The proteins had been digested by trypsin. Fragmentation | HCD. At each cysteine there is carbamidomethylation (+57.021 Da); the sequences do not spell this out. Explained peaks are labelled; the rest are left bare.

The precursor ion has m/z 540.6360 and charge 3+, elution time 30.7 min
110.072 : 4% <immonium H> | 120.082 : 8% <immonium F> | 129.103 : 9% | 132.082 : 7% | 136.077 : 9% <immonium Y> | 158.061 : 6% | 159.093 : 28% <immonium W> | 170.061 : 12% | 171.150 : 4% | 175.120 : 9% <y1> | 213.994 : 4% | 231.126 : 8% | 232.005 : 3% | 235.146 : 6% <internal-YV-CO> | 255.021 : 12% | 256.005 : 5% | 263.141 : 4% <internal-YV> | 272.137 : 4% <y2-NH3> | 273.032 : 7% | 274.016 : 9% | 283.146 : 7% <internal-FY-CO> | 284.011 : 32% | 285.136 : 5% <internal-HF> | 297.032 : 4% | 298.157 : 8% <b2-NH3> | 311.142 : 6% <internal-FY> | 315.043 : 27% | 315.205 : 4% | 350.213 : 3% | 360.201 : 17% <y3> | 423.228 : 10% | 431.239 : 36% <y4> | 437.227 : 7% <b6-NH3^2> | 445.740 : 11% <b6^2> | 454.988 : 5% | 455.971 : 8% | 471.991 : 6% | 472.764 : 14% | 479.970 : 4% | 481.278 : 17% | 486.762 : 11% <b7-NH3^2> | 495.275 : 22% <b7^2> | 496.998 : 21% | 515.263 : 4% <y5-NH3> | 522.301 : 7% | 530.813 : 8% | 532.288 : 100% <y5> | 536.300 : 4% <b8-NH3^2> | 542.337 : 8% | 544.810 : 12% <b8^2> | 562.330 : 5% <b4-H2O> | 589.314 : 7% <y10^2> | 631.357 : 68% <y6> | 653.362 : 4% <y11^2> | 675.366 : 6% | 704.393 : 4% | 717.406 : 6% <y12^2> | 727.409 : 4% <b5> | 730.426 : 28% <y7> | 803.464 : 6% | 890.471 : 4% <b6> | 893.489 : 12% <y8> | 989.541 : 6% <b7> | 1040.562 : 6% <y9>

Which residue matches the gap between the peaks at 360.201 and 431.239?
Gap 71.038: alanine (A), residue mass 71.037.

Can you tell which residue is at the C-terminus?
Arginine, symbol R.

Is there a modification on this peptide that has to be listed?
None.

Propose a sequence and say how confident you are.
WKKHFYVVTAANR 99%